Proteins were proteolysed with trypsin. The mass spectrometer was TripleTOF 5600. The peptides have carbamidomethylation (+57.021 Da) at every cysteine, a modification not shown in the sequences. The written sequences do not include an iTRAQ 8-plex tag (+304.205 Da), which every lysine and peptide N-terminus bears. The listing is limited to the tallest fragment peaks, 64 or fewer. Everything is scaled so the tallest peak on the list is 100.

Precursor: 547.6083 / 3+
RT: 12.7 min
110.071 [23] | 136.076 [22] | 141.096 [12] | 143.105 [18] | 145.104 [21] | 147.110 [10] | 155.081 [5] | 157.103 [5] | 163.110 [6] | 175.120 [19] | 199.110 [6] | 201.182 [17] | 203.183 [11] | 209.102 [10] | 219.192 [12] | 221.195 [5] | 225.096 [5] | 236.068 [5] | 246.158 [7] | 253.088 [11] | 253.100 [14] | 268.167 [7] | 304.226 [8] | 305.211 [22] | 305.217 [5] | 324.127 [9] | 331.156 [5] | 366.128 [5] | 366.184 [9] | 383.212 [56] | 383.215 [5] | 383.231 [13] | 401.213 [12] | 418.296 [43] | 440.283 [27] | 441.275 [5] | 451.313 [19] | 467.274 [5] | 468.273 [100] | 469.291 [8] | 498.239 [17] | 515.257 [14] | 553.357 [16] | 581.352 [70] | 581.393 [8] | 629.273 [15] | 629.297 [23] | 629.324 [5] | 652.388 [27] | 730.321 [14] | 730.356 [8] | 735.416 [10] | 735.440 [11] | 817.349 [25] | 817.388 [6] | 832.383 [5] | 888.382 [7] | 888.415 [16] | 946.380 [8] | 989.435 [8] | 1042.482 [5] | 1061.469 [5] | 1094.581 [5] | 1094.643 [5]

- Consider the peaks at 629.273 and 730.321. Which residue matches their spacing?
  With a residue mass of 101.048, threonine (T) matches the gap of 101.048.

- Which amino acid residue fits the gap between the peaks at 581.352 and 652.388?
  The residue matching the gap of 71.036 is alanine (A), residue mass 71.037.

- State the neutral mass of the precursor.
  First m/z − 1.00728, then × 3: 1639.803 Da.

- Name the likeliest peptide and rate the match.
  YLATASTMDHAR - 99%

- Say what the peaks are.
  110.071 (immonium H) | 136.076 (immonium Y) | 175.120 (y1) | 209.102 (int HA) | 246.158 (y2) | 305.211 (tag ion) | 324.127 (int DHA) | 331.156 (int ATAS) | 366.184 (y3-NH3) | 383.215 (y3) | 440.283 (a1) | 468.273 (b1) | 498.239 (y4) | 553.357 (a2) | 581.352 (b2) | 629.273 (y5) | 652.388 (b3) | 730.321 (y6) | 735.440 (b4-H2O) | 817.349 (y7) | 888.415 (y8) | 989.435 (y9) | 1042.482 (y10-H2O)